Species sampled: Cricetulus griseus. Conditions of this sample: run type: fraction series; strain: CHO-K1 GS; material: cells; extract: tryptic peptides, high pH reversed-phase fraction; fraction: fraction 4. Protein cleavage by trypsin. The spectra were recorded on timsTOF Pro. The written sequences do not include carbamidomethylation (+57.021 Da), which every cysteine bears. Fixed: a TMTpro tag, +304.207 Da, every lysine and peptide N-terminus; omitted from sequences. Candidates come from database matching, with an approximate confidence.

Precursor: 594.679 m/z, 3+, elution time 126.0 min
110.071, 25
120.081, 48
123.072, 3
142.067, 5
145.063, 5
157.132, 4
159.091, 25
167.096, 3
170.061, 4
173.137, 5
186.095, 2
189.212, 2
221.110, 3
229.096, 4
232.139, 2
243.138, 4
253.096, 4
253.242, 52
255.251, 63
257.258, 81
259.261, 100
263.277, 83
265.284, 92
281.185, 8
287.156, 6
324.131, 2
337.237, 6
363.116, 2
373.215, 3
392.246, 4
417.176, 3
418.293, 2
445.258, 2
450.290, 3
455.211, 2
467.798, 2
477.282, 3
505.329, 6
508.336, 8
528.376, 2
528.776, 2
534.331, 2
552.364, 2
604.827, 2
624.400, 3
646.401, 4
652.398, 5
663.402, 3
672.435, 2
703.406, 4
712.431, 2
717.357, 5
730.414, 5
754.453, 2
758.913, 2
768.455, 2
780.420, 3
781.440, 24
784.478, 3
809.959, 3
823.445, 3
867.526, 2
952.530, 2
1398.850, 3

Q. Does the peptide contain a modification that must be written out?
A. No modifications to list.

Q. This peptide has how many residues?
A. 10 residues.

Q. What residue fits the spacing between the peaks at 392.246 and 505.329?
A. It works out to 113.083, which fits leucine or isoleucine (L/I) (residue mass 113.084).

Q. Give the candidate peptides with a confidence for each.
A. SIFELWGHGK
Confidence: 0.90

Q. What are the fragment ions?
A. y2 at 508.336; b1 at 392.246; b2 at 505.329; b3 at 652.398; b4 at 781.440; a3 at 624.400; immonium H at 110.071; immonium F at 120.081; immonium W at 159.091